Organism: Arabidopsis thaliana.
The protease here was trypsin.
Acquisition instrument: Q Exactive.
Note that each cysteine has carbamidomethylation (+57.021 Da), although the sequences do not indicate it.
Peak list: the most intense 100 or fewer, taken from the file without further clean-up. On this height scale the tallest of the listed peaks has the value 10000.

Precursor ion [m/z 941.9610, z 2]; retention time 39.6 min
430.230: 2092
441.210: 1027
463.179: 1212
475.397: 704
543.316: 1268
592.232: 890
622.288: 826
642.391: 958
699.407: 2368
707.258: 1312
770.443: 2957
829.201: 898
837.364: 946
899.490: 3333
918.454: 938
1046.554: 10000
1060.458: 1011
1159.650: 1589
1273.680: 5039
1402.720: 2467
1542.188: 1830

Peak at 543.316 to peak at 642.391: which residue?
A difference of 99.075 is observed; it matches valine (V), residue mass 99.068.

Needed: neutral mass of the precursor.
In daltons, 1881.907, from (m/z − 1.00728) × 2.

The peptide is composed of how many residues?
17 amino acid residues.

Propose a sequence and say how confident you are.
TDTYENLFEAGVIDPAK (0.99)

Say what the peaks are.
430.23 y4, 543.32 y5 +I, 642.39 y6 +V, 699.41 y7 +G, 770.44 y8 +A, 899.49 y9 +E, 1046.55 y10 +F, 1159.65 y11 +L, 1273.68 y12 +N, 1402.72 y13 +E, 837.36 b7, 463.18 b4-H2O, 592.23 b5-H2O, 707.26 b6-NH3